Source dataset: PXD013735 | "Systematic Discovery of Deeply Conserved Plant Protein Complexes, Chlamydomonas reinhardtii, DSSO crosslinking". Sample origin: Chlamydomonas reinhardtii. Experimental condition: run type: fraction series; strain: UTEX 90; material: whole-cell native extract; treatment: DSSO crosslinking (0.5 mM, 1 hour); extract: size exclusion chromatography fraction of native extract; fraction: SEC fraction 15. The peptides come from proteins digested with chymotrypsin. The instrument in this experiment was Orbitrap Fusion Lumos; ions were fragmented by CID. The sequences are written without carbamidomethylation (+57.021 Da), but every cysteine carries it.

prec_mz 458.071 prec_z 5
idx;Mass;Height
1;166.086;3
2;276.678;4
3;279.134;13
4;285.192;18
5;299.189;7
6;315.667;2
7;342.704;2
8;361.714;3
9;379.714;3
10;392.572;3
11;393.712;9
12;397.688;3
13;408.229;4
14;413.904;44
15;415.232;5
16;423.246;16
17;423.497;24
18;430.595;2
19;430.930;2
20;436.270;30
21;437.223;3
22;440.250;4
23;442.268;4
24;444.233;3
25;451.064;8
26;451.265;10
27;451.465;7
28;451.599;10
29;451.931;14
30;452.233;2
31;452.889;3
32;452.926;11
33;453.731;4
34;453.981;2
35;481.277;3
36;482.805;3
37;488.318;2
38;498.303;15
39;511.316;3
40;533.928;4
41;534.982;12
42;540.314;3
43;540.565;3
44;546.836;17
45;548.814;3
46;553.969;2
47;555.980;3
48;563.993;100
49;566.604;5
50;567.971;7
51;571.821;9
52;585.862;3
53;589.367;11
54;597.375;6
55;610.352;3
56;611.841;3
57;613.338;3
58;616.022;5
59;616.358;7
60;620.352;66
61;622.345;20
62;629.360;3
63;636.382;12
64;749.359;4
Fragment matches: {"166.086": "y1", "534.982": "y15^3", "563.993": "y16^3", "616.022": "y18^3", "498.303": "b5", "597.375": "b6", "299.189": "b6^2", "342.704": "b7^2", "481.277": "b5-17", "511.316": "b11-18^2", "616.358": "y18^3 iso1"}
Leading candidate: KIAQGVSGAVKDKGSIRKTVPF (60%)